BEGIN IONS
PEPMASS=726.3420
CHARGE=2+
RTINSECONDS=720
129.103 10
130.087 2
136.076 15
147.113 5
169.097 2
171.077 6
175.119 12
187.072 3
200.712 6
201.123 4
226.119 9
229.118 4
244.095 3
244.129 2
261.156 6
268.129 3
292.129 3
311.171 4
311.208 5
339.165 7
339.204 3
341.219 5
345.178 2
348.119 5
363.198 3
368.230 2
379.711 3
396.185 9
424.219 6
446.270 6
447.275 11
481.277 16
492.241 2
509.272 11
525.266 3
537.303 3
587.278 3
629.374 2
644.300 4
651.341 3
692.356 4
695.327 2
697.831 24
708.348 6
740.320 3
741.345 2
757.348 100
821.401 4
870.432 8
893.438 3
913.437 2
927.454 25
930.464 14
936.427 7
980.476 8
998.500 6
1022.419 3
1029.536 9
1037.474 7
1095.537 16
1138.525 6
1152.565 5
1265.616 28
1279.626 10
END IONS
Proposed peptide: IDNESNQNLYNK (0.90)
Elemental formula: C60H94N18O24
Explained intensity: 14%
Bond coverage: 8 of 11
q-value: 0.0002
Protein: Serine/threonine-protein phosphatase PGAM5, mitochondrial (412666, A0A7M7GAN8)
Residues: 65-76
Taxon: Apis mellifera
Measured neutral mass: 1450.669 Da
Order not shown by the fragments: I1-D2, N3-E4, N6-Q7
Peak assignments: 129.10 [y_1-H2O], 130.09 [y_1-NH3], 136.08 [immonium Y], 147.11 [y_1], 201.12 [a_2], 229.12 [b_2], 244.13 [y_2-NH3], 261.16 [y_2], 424.22 [y_3], 537.30 [y_4], 651.34 [y_5], 893.44 [y_7], 980.48 [y_8]

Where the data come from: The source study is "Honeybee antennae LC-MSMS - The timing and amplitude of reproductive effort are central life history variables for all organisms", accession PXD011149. The sample material stems from Apis mellifera. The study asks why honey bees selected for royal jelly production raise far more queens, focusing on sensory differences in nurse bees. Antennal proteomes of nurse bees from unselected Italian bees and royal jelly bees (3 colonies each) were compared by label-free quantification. Enzymatic digestion was performed using trypsin. MS/MS acquired on Q Exactive.